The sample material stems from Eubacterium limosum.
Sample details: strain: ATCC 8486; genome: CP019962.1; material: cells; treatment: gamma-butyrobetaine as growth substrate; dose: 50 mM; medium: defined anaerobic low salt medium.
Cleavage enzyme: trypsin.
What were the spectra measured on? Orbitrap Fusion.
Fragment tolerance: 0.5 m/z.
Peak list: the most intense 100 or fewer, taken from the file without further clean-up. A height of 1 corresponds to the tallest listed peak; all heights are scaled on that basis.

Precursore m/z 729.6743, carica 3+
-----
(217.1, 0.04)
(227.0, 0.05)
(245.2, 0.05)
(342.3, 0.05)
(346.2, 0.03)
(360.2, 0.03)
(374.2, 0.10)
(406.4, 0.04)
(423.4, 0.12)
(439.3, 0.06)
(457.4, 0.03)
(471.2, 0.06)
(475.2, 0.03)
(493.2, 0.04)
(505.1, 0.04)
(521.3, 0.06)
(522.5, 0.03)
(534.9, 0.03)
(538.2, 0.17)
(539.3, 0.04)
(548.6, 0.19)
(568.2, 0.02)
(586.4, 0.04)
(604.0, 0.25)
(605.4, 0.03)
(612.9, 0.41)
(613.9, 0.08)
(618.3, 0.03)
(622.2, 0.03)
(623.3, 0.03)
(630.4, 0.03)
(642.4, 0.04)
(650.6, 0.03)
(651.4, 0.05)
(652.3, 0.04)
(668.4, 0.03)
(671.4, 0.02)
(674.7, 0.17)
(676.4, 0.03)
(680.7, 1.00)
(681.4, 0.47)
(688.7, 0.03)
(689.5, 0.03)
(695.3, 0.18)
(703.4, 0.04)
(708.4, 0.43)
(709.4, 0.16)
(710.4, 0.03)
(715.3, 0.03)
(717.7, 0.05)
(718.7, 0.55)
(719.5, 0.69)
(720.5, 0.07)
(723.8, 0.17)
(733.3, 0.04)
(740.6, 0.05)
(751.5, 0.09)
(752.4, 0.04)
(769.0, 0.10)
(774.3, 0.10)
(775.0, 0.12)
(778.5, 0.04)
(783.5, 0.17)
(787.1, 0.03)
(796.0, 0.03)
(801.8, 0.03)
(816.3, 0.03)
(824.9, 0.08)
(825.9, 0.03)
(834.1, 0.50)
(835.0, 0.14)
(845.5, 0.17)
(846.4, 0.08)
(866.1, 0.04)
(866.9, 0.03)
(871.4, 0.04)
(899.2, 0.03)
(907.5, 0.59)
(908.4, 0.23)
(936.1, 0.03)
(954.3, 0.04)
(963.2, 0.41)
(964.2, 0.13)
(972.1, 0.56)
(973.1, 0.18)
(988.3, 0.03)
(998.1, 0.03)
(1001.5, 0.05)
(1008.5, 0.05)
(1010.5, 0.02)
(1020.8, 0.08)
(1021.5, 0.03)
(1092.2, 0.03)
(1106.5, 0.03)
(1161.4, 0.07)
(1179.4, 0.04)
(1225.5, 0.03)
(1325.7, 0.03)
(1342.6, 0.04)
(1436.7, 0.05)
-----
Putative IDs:
1) FPEFTEPDESYHGIVYTR 99%
Molecular formula: C101H139N23O32
Calculated mass: 2185.9956 Da
Mass error: +2.5 ppm
Intensity explained: 59%
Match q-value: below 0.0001
Order not shown by the fragments: P7-D8, Y16-R18
Labelled peaks:
- y3, 439.3
- y4, 538.2
- y5, 651.4
- y6, 708.4
- y7, 845.5
- y7++, 423.4
- y8, 1008.5
- y9++, 548.6
- y10++, 612.9
- y12, 1436.7
- y12++, 718.7
- y13++, 783.5
- y14++, 834.1
- y15++, 907.5
- y16++, 972.1
- y17++, 1020.8
- y17+++, 680.7
- b2, 245.2
- b3, 374.2
- b5, 622.2
- b6, 751.5
- b10, 1179.4
- b11, 1342.6
- b13++, 769.0
- y13-H2O++, 774.3
- b6-H2O, 733.3
- a2, 217.1
- a3, 346.2
- b8 or y16-H2O++, 963.2
- prec-H2O+++, 723.8
- y4 isotope, 539.3
- y6 isotope, 709.4
- b6 isotope, 752.4
- y7 isotope, 846.4